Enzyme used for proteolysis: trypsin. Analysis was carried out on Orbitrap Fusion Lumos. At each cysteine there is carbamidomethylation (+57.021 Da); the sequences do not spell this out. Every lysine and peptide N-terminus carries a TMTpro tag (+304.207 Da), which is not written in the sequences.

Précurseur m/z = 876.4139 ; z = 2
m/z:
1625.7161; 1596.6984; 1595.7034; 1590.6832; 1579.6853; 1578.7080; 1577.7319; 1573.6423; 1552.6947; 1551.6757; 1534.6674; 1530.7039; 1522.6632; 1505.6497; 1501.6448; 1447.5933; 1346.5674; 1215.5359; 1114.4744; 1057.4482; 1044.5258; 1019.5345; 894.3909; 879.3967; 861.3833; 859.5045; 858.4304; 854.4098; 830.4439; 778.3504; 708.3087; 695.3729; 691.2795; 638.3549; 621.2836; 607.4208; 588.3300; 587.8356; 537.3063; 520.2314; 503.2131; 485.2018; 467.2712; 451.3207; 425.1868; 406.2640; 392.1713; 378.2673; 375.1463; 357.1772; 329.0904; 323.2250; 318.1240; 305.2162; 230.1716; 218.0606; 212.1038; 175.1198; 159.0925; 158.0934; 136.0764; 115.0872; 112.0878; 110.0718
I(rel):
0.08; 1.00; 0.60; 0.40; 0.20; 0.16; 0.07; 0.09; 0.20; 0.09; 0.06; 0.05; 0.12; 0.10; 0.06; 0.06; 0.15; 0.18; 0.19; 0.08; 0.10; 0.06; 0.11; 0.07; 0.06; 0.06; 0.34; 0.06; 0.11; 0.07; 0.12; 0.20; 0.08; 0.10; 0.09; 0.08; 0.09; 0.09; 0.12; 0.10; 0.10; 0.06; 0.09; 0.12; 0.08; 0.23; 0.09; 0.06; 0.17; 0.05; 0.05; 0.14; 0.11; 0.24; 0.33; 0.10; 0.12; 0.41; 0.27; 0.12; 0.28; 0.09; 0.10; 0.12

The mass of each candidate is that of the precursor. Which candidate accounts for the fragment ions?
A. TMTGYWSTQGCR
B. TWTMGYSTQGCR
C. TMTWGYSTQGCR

TMTGYWSTQGCR, choice A.

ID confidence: firm
Identified fragments: imm(R-NH3) = 112.0878, imm(Y) = 136.0764, y1-NH3 = 158.0934, imm(W) = 159.0925, y1 = 175.1198, GC internal = 218.0606, cleaved tag = 305.2162, y2-NH3 = 318.1240, y3-NH3 = 375.1463, a1 = 378.2673, y3 = 392.1713, b1 = 406.2640, y4-NH3 = 503.2131, y4 = 520.2314, b2 = 537.3063, y5 = 621.2836, b3 = 638.3549, y6-NH3 = 691.2795, b4 = 695.3729, y6 = 708.3087, a5 = 830.4439, b5 = 858.4304, y7 = 894.3909, b6 = 1044.5258, y8 = 1057.4482, y9 = 1114.4744, y10 = 1215.5359, y11 = 1346.5674, b11 = 1577.7319